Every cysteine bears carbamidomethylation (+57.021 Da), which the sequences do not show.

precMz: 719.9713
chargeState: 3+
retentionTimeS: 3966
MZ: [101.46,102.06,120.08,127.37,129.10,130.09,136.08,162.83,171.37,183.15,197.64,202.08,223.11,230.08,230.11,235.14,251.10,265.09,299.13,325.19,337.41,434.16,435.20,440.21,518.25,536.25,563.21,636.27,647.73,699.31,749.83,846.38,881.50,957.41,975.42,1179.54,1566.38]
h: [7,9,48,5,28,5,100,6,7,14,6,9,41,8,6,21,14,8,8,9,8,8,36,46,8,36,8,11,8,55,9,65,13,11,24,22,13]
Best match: SYNSEPINDYEFYTGCAK (prob. 0.90)
Modifications: only the fixed ones; Share of listed intensity explained: 76%; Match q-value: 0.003; Organism: Drosophila melanogaster; Residues the ladder does not order: S1-Y2, N3-Y10, G15-K18
Peak assignments: 435.20 is y4, 536.25 is y5, 699.31 is y6, 846.38 is y7, 975.42 is y8, 251.10 is b2, 129.10 is y1-H2O, 130.09 is y1-NH3, 957.41 is y8-H2O, 434.16 is b4-H2O, 563.21 is b5-H2O, 223.11 is a2, 202.08 is NS internal, 230.08 is ND internal, 325.19 is PIN internal, 440.21 is PIND internal, 102.06 is imm(E), 120.08 is imm(F), 136.08 is imm(Y)

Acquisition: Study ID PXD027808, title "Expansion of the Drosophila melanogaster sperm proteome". Sample: Drosophila melanogaster. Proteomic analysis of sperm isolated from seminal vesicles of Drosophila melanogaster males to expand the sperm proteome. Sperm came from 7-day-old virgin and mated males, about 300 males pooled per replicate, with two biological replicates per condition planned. Experimental condition: strain: w1118; material: sperm from seminal vesicles; time: 7 days old; medium: cornmeal medium. Peptides were generated by digestion with trypsin. The peptides were measured on Q Exactive.